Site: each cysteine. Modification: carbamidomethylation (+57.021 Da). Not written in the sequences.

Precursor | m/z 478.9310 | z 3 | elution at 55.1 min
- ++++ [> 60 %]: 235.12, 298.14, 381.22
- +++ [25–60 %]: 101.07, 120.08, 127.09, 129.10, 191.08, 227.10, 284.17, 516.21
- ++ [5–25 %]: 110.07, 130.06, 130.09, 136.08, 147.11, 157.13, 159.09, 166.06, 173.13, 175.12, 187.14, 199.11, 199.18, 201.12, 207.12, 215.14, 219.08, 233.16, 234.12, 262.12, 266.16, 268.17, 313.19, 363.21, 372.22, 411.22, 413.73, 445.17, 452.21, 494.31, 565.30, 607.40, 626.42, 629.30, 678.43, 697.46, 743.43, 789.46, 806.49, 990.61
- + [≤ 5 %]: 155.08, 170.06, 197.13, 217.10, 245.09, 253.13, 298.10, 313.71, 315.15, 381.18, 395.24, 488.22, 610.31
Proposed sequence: M(+15.99)APEAIQAILPHK - secure
Calculated monoisotopic mass: 1433.7701 Da
Precursor mass error: +0.8 ppm
Intensity explained: 58%
Protein match: Glucose-6-phosphate isomerase (DPMN_173383, A0A9D4E2K9)
Protein positions: 459-471
Annotation:
* 147.11 = y1
* 284.17 = y2
* 381.22 = y3
* 494.31 = y4
* 607.40 = y5
* 678.43 = y6
* 806.49 = y7
* 990.61 = y9
* 219.08 = b2
* 445.17 = b4
* 516.21 = b5
* 629.30 = b6
* 129.10 = y1-H2O
* 130.09 = y1-NH3
* 266.16 = y2-H2O
* 363.21 = y3-H2O
* 789.46 = y7-NH3
* 395.24 = y7-NH3(2+)
* 155.08 = b2-CH4SO
* 381.18 = b4-CH4SO
* 452.21 = b5-CH4SO
* 565.30 = b6-CH4SO
* 191.08 = a2
* 488.22 = a5
* 298.14 = APE internal
* 313.19 = AIQ internal
* 411.22 = PEAI internal
* 101.07 = Imm-Q
* 110.07 = Imm-H

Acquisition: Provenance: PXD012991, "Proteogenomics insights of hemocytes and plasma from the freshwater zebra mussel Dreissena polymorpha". Sample source (organism): Dreissena polymorpha. Proteolysis: trypsin. Data acquired on Q Exactive.